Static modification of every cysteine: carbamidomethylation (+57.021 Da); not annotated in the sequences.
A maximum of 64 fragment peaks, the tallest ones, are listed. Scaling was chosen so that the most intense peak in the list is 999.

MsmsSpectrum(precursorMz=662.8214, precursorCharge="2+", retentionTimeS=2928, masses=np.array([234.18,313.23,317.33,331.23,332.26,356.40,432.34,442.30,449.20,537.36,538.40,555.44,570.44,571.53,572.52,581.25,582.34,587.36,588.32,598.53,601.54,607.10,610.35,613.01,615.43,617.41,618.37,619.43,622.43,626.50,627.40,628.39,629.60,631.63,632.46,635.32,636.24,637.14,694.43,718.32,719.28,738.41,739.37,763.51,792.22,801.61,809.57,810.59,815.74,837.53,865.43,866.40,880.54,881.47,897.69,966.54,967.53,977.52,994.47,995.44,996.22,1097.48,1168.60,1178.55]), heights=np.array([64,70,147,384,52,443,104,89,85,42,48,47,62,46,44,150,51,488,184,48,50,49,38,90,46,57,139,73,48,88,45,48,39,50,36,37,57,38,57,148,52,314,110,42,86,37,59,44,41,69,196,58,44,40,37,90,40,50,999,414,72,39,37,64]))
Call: RAPFDMFEPSK 0.99
Bond coverage: 8 of 10
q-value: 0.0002
Measured neutral mass: 1323.628 Da
Order taken from the database: P3-D5
Ions assigned: 234.18 is y2, 313.23 is y3-H2O, 331.23 is y3, 442.30 is y4-H2O, 587.36 is b5, 588.32 is b5 iso1, 718.32 is b6, 719.28 is b6 iso1, 738.41 is y6, 739.37 is y6 iso1, 865.43 is b7, 866.40 is b7 iso1, 966.54 is a8, 977.52 is b8-NH3, 994.47 is b8, 995.44 is b8 iso1, 1097.48 is y9, 1168.60 is y10, 1178.55 is b10

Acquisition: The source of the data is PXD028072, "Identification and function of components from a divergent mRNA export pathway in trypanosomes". Sample species: Trypanosoma cruzi Dm28c. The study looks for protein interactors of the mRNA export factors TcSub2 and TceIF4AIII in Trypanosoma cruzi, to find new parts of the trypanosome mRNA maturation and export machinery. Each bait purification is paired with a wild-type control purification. Recorded for this sample: strain: Dm28c; genotype: wild type. The peptides result from digestion with trypsin. Acquisition was done on LTQ Orbitrap XL ETD. Fragment masses are of low resolution, good to about 0.5 m/z.